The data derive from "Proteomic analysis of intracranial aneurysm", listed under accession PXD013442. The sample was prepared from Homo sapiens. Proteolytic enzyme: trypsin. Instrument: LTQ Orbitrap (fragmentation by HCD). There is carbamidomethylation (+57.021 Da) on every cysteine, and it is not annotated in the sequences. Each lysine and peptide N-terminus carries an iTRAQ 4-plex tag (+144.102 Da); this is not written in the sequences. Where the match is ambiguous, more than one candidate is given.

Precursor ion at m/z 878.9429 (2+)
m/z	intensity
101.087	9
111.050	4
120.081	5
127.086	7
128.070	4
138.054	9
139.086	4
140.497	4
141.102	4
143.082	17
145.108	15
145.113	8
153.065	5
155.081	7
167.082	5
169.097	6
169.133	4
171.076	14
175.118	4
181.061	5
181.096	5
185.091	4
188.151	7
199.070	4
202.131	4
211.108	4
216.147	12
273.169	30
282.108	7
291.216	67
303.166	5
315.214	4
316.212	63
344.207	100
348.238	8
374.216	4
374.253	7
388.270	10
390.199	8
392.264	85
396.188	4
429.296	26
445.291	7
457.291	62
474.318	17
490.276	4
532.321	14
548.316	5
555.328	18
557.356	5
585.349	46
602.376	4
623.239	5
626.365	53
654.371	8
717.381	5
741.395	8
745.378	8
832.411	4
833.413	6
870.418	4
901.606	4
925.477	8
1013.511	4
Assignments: 291.22 -> y1 +K, 392.26 -> y2 +T, 555.33 -> y3 +Y, 626.37 -> y4 +A, 741.40 -> y5 +D, 925.48 -> y7 +PS, 216.15 -> b1 +A, 273.17 -> b2 +G, 344.21 -> b3 +A, 457.29 -> b4 +L, 585.35 -> b5 +Q, 745.38 -> b6 +C, 832.41 -> b7 +S, 374.25 -> y2-H2O, 188.15 -> a1, 316.21 -> a3, 429.30 -> a4, 557.36 -> a5, 717.38 -> a6, 167.08 -> internal SP-H2O, 185.09 -> internal SP
What it could be:
1. AGALQCSPSDAYTK 99%
Mods: only the fixed ones
Calculated mass: 1755.8705 Da
Precursor error: +0.4 ppm
Intensity explained: 69%
Cleavages seen: 12 of 13
Protein match: Talin-1 (TLN1, Q9Y490)
Organism: Homo sapiens
Order not fixed by the main ion series: P8-S9